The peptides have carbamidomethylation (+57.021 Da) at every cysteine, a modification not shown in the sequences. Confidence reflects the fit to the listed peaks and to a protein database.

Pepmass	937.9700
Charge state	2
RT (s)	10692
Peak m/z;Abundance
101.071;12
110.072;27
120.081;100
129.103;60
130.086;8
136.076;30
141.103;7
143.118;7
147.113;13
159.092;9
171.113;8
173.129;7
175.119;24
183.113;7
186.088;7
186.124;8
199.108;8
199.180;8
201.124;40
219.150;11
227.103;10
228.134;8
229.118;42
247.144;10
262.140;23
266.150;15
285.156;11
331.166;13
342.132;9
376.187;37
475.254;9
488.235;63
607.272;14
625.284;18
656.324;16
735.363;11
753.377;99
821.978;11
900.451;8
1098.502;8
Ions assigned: {"101.071": "Imm-Q", "120.081": "Imm-F", "129.103": "y1-18", "130.086": "y1-17", "143.118": "int. VA-28", "147.113": "y1", "171.113": "int. VA", "186.088": "int. AN", "199.108": "int. PE-28", "201.124": "a2", "219.150": "int. FV-28", "227.103": "int. PE", "228.134": "int. VQ", "229.118": "b2", "247.144": "int. FV", "262.140": "y2", "266.150": "int. PPA", "285.156": "int. VAN", "342.132": "int. PED", "376.187": "b3", "475.254": "b4", "488.235": "y4", "607.272": "int. PPAPED", "656.324": "y6", "735.363": "y7-18", "753.377": "y7", "900.451": "y8", "1098.502": "y10-17"}
Proposed sequence: DLFVANVQSFPPAPEDK as its M+1 isotope
Posterior probability: 85%
Lower-ranked matches: none in contention
Calculated monoisotopic mass: 1872.9258 Da; Protein match: Beta-arrestin-1 (ARRB1, P49407); Position in protein: 78-94; Observed mass: 1873.925 Da (M+1 peak)

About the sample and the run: The sample was taken from Homo sapiens. Enzyme used for proteolysis: trypsin. The fragmentation method was HCD.